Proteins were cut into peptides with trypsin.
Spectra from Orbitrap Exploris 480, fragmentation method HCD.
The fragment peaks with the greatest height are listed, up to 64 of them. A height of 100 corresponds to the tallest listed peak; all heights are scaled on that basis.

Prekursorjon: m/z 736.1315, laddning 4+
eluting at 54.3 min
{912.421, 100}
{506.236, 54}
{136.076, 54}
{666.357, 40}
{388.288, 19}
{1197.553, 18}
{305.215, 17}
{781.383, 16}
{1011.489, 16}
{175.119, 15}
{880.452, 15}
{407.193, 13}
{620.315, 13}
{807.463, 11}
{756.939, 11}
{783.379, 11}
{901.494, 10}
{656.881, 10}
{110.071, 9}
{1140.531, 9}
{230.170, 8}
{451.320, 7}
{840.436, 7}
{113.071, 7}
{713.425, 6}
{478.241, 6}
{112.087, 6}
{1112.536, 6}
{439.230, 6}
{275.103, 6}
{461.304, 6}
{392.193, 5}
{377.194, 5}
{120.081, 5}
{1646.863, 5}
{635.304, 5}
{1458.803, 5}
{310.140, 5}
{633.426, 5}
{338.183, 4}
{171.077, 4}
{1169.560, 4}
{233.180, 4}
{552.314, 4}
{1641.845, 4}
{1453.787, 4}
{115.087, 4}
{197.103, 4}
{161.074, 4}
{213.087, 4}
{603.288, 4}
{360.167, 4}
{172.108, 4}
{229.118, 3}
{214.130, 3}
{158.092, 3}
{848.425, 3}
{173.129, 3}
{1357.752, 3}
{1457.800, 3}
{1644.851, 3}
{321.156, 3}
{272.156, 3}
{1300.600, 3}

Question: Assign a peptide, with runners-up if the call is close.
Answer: [+42.0106]-SYGRPPPDVEGMTSLK[+304.2071]VDNLTYR - 99%

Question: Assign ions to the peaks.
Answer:
* 112.087 = imm. R-NH3
* 136.076 = imm. Y
* 158.092 = y1-NH3
* 175.119 = y1
* 213.087 = int PD
* 214.130 = int GR
* 229.118 = int VE
* 275.103 = b2-H2O
* 305.215 = intact tag
* 310.140 = int PPD
* 321.156 = y2-NH3
* 338.183 = y2
* 377.194 = int YGR
* 407.193 = int PPPD
* 439.230 = y3
* 478.241 = a4
* 506.236 = b4
* 552.314 = y4
* 603.288 = b5
* 633.426 = int SLK[+304.2071]
* 635.304 = int PPPDVE
* 656.881 = y8 2+
* 666.357 = y5
* 713.425 = y9 2+
* 756.939 = y10 2+
* 781.383 = y6
* 807.463 = y11 2+
* 880.452 = y7
* 901.494 = y13 2+
* 912.421 = b8
* 1011.489 = b9
* 1112.536 = a10
* 1140.531 = b10
* 1169.560 = a11
* 1197.553 = b11

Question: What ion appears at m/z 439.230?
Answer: m/z 439.230 is identified as y3, representing the last 3 residues (TYR), charge 1+.